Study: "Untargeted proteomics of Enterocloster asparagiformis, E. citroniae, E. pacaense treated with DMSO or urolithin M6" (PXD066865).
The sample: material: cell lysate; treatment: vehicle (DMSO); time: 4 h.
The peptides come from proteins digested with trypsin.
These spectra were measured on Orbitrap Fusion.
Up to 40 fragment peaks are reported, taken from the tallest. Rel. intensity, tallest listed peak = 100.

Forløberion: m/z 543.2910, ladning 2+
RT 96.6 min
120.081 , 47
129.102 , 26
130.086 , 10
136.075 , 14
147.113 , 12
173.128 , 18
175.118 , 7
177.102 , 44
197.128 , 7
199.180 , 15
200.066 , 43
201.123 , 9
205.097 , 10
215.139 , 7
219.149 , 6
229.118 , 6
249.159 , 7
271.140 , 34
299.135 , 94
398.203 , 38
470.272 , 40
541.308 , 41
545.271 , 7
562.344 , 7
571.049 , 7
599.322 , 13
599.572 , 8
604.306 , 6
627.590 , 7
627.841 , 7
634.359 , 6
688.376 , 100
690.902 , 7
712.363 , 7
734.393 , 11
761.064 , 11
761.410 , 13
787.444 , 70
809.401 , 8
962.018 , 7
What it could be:
- [Formyl]-GGGVVFAPTPR, probability 0.85
Mods: formylation on the N-terminus
Formula: C49H76N14O14
Bonds covered: 6 of 10
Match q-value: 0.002
Assignments:
120.081 → immonium F
175.118 → y1+
200.066 → b3+
271.140 → a4+
299.135 → b4+
398.203 → b5+
470.272 → y4+
541.308 → y5+
545.271 → b6+
688.376 → y6+
787.444 → y7+